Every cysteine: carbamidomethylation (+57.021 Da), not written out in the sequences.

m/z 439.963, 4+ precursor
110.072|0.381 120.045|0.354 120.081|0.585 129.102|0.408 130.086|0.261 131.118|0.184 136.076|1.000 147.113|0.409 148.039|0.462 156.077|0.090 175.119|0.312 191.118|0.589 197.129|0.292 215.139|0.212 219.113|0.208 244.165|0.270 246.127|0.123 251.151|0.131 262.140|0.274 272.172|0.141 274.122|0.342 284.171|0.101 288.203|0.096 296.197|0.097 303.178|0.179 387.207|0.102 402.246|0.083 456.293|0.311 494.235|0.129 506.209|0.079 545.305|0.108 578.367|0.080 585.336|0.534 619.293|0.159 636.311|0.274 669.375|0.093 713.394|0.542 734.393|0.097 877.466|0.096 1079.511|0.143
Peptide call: LCLQYSEEHLAEHK, 90%
Mods: only the fixed ones | Chemical formula: C76H117N21O25S | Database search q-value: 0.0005 | Neutral mass: 1755.823 Da | Residues the ladder does not order: L1-C2, Q4-Y5, S6-E8, H9-E12
Annotated peaks:
110.072: Imm-H
129.102: y(1)-18
130.086: y(1)-17
136.076: Imm-Y
147.113: y(1)
246.127: a(2)
274.122: b(2)
284.171: y(2)
387.207: b(3)
734.393: y(6)
1079.511: y(9)

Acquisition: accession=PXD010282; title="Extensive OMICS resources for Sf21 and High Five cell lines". The study's record names Spodoptera frugiperda and Trichoplusia ni. The sample: strain: Sf21; material: cells; extract: tryptic peptides, high pH reversed-phase prefractionated; method: MaxQuant Andromeda peak list, HCD FTMS. Proteolytic enzyme: trypsin. Charge deconvolution was applied to those fragments whose charge was readable.